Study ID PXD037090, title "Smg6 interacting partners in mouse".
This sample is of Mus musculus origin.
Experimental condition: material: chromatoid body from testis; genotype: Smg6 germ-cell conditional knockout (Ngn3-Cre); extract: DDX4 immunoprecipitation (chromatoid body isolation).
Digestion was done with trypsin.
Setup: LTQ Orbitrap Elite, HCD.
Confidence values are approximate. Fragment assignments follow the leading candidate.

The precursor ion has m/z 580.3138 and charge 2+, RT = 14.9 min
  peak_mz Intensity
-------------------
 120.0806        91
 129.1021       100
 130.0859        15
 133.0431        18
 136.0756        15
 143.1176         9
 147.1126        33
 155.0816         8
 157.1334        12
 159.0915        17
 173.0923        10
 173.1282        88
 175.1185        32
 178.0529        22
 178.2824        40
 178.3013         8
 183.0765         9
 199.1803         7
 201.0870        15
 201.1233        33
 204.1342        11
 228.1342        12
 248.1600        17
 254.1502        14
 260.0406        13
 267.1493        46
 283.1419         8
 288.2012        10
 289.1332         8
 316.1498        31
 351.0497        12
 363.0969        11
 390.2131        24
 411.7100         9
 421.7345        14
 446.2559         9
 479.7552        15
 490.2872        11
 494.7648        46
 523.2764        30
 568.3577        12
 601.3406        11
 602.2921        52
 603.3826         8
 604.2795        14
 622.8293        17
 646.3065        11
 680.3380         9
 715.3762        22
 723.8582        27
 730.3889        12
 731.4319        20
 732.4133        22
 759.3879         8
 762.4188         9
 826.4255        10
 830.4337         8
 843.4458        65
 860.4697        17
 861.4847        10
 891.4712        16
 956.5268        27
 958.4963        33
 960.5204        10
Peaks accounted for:
147.1126  y_1
248.1600  y_2
490.2872  y_4
732.4133  y_6
860.4697  y_7
201.0870  b_2
129.1021  y_1-H2O
130.0859  y_1-NH3
843.4458  y_7-NH3
421.7345  y_7-H2O 2+
183.0765  b_2-H2O
173.0923  a_2
Possible identities:
1. EAVQELEITK, probability 0.98
Modifications: none
Elemental formula: C50H86N12O19
Theoretical neutral mass: 1158.6132 Da
Cleavages seen: 6 of 9
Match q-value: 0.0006
From protein: FYVE and coiled-coil domain-containing protein 1 (Fyco1, Q8VDC1)
Position in protein: 1003-1012
Taxon: Mus musculus
Observed mass: 1158.613 Da